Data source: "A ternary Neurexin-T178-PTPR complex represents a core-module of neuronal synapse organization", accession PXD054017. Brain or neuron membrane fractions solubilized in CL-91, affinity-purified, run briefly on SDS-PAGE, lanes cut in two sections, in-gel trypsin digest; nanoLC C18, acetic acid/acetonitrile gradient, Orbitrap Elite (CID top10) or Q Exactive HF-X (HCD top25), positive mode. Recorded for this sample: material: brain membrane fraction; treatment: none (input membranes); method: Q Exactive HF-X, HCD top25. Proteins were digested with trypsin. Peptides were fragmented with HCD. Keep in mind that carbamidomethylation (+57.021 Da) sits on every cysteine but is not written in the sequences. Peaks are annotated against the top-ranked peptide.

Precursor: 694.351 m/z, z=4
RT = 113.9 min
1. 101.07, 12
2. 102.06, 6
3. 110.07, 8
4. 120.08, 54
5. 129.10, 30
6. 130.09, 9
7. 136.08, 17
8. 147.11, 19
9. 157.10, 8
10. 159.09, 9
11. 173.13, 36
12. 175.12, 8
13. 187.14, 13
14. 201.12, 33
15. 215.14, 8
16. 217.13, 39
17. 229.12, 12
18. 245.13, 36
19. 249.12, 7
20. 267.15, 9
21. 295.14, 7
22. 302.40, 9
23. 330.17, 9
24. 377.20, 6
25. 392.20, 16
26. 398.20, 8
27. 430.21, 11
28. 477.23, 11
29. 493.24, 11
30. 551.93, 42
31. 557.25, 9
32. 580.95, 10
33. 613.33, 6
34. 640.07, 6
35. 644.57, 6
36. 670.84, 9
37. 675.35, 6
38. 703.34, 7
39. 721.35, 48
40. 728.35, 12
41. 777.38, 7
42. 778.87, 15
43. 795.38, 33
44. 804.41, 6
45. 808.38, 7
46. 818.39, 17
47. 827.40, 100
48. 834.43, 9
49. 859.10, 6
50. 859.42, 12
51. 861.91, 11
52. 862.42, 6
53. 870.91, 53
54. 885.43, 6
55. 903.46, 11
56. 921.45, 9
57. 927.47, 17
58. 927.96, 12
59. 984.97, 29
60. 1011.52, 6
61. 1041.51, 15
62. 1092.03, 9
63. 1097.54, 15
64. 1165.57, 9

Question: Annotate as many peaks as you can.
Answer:
* 147.11 = y1 +K
* 377.20 = y3 +TE
* 795.38 = y7
* 398.20 = y7(2+)
* 1097.54 = y10 +SSK
* 613.33 = y11(2+) +K
* 670.84 = y12(2+) +D
* 728.35 = y13(2+) +D
* 778.87 = y14(2+) +T
* 827.40 = y15(2+) +P
* 551.93 = y15(3+)
* 870.91 = y16(2+) +S
* 580.95 = y16(3+)
* 927.47 = y17(2+) +L
* 984.97 = y18(2+) +D
* 1041.51 = y19(2+) +L
* 1092.03 = y20(2+) +T
* 1165.57 = y21(2+) +F
* 777.38 = y21(3+)
* 201.12 = b2 +LS
* 129.10 = y1-18
* 130.09 = y1-17
* 818.39 = y15-18(2+)
* 861.91 = y16-18(2+)
* 675.35 = b6-18
* 903.46 = b8-18
* 173.13 = a2
* 187.14 = internal-TL-28
* 215.14 = internal-TL
* 217.13 = internal-PF-28
* 229.12 = internal-LD
* 245.13 = internal-PF
* 249.12 = internal-FT
* 267.15 = internal-FF-28
* 295.14 = internal-FF
* 330.17 = internal-TLD
* 392.20 = internal-PFF
* 477.23 = internal-FTLD
* 493.24 = internal-PFFT
* 557.25 = internal-PTDDK
* 721.35 = internal-PFFTLD
* 102.06 = imm(E)
* 120.08 = imm(F)
* 862.42 = y16-18(2+) iso1
* 927.96 = y17(2+) iso1

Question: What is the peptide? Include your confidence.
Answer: LSPFFTLDLSPTDDKSSKPSSFTEK, probability 0.99

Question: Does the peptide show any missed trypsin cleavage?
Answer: 1, on the C-terminal side of K15.

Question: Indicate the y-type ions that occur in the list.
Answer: y1, y3, y7, y10, y11, y12, y13, y14, y15, y16, y17, y18, y19, y20 and y21.

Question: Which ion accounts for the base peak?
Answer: m/z 827.40 is identified as y15(2+), representing the last 15 residues (PTDDKSSKPSSFTEK), charge 2+.